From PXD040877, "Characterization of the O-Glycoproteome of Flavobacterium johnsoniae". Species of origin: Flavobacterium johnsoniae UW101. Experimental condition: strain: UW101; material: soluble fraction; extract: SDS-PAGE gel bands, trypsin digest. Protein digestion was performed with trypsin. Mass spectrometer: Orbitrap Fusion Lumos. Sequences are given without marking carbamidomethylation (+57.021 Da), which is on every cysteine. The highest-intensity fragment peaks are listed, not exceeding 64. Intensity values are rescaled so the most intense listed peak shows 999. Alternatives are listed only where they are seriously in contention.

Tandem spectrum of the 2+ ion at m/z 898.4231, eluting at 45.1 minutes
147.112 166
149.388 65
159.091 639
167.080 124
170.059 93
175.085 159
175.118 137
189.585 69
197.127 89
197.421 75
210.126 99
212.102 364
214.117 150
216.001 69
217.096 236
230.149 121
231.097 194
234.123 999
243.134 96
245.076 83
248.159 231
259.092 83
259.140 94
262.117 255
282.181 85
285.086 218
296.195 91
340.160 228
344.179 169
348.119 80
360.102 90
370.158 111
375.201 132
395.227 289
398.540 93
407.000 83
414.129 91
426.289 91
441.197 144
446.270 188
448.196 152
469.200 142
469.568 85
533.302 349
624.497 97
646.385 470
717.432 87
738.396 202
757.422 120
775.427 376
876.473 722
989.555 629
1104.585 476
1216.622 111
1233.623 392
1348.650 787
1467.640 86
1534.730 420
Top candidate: NFWDEDLTEISGLTR, probability 0.99
Monoisotopic mass: 1794.8424 Da; Backbone bonds with an ion: 11 of 14; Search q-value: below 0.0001; Protein: Tagaturonate reductase (Fjoh_4259, A5FC00); Protein positions: 442-456; Precursor neutral mass: 1794.832 Da; Residues the ladder does not order: N1-F2, G12-T14
Matched peaks:
mz,ion
159.091,imm W
175.118,y1
231.097,internal-TE
234.123,a2
243.134,internal-EI
245.076,internal-DE
259.140,y2-NH3
262.117,b2
344.179,internal-LTE
360.102,internal-DED
446.270,y4
448.196,b3
533.302,y5
646.385,y6
757.422,y7-H2O
775.427,y7
876.473,y8
989.555,y9
1104.585,y10
1233.623,y11
1348.650,y12
1534.730,y13